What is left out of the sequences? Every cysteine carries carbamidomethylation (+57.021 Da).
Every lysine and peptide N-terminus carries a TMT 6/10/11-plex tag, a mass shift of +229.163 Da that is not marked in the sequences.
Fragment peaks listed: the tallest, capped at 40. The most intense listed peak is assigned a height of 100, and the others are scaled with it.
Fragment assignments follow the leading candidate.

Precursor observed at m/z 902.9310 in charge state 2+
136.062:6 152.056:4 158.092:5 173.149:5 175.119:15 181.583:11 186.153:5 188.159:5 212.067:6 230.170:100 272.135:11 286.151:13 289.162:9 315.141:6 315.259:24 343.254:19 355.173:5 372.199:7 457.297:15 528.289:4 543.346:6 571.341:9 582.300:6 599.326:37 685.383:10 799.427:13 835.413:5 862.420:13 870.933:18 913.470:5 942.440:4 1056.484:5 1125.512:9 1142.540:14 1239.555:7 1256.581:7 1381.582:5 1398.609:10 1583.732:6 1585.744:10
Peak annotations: [(175.12, "y1"), (289.16, "y2"), (343.25, "b1"), (457.30, "b2"), (571.34, "b3"), (685.38, "b4"), (799.43, "b5"), (913.47, "b6"), (1142.54, "b8"), (1256.58, "b9"), (158.09, "y1-NH3"), (272.14, "y2-NH3"), (372.20, "y3-CH4SO"), (599.33, "y5-CH4SO"), (942.44, "y8-CH4SO"), (1056.48, "y9-CH4SO"), (1398.61, "y12-CH4SO"), (1125.51, "b8-NH3"), (1239.56, "b9-NH3"), (315.26, "a1"), (543.35, "a3"), (870.93, "p-CH4SO(2+)"), (230.17, "cleaved tag")]
Top hit: INNNNNNDNIM[Oxidation]NR - 99%
PTMs: oxidation on M11
Calculated monoisotopic mass: 1803.8485 Da
Error: -0.6 ppm
Share of listed intensity explained: 75%
Source protein: NE-rich protein (PF3D7_0723800, Q8IBL5)
Order not shown by the fragments: N7-D8, I10-M11

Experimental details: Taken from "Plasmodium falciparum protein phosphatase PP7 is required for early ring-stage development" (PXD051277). Species of origin: Plasmodium falciparum 3D7. Enzyme: trypsin. Which instrument and fragmentation? Orbitrap Eclipse and HCD.